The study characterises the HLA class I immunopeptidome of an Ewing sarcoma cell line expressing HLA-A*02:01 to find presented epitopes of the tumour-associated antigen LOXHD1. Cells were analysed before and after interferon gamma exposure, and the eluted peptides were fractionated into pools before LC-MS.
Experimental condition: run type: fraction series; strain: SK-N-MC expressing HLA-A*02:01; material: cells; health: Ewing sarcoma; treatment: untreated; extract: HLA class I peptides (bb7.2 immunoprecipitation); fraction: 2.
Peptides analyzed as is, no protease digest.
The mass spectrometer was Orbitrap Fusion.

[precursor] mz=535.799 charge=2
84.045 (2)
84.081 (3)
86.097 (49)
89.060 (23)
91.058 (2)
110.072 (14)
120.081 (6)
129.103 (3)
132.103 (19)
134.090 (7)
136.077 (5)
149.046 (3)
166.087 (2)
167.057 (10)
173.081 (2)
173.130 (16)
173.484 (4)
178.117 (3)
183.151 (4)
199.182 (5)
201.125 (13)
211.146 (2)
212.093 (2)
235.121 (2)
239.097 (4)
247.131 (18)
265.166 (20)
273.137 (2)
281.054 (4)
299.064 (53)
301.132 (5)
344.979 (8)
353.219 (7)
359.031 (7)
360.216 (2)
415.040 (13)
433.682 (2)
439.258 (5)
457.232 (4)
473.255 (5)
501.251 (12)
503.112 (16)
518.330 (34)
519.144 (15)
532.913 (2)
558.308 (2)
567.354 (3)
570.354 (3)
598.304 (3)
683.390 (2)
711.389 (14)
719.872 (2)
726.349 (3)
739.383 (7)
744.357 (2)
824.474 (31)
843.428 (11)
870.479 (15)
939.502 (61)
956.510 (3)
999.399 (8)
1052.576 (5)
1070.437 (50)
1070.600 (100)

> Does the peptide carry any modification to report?
No modification to report.

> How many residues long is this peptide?
Peptide length = 9 residues.

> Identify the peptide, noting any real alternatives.
SLYHPILDI
Match probability: 0.99

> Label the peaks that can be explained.
132.103 = y1; 247.131 = y2; 360.216 = y3; 570.354 = y5; 870.479 = y7; 201.125 = b2; 501.251 = b4; 598.304 = b5; 711.389 = b6; 824.474 = b7; 939.502 = b8; 173.130 = a2; 473.255 = a4; 683.390 = a6; 1070.600 = precursor; 439.258 = int(PILD); 86.097 = L/I immonium; 110.072 = H immonium; 136.077 = Y immonium

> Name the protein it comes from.
Ral GTPase-activating protein subunit alpha-1 (RALGAPA1, Q6GYQ0), residues 261 to 269.

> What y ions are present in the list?
y1, y2, y3, y5 and y7.

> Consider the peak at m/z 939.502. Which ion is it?
The m/z 939.502 peak is b8, meaning the first 8 residues (SLYHPILD), charge 1+.